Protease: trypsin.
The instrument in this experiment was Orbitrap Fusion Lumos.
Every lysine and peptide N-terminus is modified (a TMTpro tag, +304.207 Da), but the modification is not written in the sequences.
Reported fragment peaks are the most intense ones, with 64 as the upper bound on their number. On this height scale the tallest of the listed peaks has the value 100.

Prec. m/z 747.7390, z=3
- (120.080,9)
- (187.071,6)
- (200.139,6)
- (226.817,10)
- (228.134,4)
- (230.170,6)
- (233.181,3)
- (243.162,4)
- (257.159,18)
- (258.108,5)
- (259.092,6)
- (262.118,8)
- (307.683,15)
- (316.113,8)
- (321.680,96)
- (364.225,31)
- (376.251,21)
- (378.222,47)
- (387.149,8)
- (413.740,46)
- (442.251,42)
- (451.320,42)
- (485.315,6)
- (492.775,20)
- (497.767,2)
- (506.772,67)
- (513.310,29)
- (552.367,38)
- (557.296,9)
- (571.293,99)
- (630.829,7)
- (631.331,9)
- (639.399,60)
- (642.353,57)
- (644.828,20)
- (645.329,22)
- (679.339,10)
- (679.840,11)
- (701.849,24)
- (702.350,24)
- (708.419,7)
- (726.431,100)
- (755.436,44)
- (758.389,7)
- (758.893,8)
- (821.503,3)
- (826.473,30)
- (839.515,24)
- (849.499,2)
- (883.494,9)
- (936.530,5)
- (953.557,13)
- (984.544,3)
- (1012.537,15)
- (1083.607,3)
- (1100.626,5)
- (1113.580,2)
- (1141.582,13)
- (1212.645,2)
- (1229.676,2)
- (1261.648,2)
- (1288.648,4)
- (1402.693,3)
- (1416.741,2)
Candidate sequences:
* AHEIAGEEFNLSSTK (very strong)
Matched intensity: 89%
Backbone bonds with an ion: 14 of 14
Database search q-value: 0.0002
Neutral mass: 2240.195 Da
Peaks accounted for:
| m/z | ion |
|---|---|
| 120.080 | imm. F |
| 187.071 | GE internal |
| 200.139 | NL-CO internal |
| 228.134 | NL internal |
| 257.159 | b2^2 |
| 258.108 | AGE internal |
| 259.092 | EE internal |
| 262.118 | FN internal |
| 316.113 | GEE internal |
| 321.680 | b3^2 |
| 376.251 | b1 |
| 378.222 | b4^2 |
| 387.149 | AGEE internal |
| 413.740 | b5^2 |
| 442.251 | b6^2 |
| 451.320 | y1 |
| 485.315 | a2 |
| 497.767 | b7-H2O^2 |
| 506.772 | b7^2 |
| 513.310 | b2 |
| 552.367 | y2 |
| 571.293 | b8^2 |
| 639.399 | y3 |
| 642.353 | b3 |
| 644.828 | b9^2 |
| 645.329 | b9^2+i |
| 701.849 | b10^2 |
| 702.350 | b10^2+i |
| 708.419 | y4-H2O |
| 726.431 | y4 |
| 755.436 | b4 |
| 758.389 | b11^2 |
| 758.893 | b11^2+i |
| 821.503 | y5-H2O |
| 826.473 | b5 |
| 839.515 | y5 |
| 883.494 | b6 |
| 936.530 | y6-NH3 |
| 953.557 | y6 |
| 984.544 | a7 |
| 1012.537 | b7 |
| 1083.607 | y7-NH3 |
| 1100.626 | y7 |
| 1113.580 | a8 |
| 1141.582 | b8 |
| 1212.645 | y8-NH3 |
| 1229.676 | y8 |
| 1288.648 | b9 |
| 1402.693 | b10 |